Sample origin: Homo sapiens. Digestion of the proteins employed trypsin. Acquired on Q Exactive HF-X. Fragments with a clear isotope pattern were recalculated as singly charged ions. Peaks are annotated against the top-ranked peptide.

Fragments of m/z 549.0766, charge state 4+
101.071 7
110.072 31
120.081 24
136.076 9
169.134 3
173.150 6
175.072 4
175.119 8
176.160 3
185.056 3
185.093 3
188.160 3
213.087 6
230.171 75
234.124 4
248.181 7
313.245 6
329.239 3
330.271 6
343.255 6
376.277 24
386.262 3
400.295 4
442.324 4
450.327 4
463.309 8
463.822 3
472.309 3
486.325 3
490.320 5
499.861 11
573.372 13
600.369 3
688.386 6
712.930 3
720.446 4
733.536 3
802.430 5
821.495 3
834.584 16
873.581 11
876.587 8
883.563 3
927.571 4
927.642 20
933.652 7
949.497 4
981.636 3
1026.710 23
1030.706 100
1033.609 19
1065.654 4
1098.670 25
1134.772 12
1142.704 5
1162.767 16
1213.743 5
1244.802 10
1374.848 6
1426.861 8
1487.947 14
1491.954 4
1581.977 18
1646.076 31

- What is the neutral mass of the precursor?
  The m/z less the proton mass (1.00728), all multiplied by 4, is 2192.277 Da.

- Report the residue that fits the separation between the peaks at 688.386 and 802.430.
  The observed gap, 114.044, agrees with the residue mass of asparagine (N), 114.043.

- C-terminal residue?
  Lysine, K.

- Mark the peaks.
  376.277 y1 +K(+229.16); 733.536 y2 +K(+229.16); 834.584 y3 +T; 933.652 y4 +V; 1030.706 y5 +P; 573.372 y6++ +D; 1244.802 y7 +V; 688.386 b4; 802.430 b5 +N; 949.497 b6 +F; 1374.848 y8-NH3; 185.056 b2-H2O; 175.072 a2; 600.369 int(QK(+229.16)N); 101.071 imm. Q; 120.081 imm. F; 230.171 whole tag

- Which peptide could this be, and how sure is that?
  DSQK(+229.16)NFVDPVTK(+229.16)K(+229.16) (99%)

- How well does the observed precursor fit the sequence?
  Against the calculated m/z of 549.0766, the error is 0.0 ppm.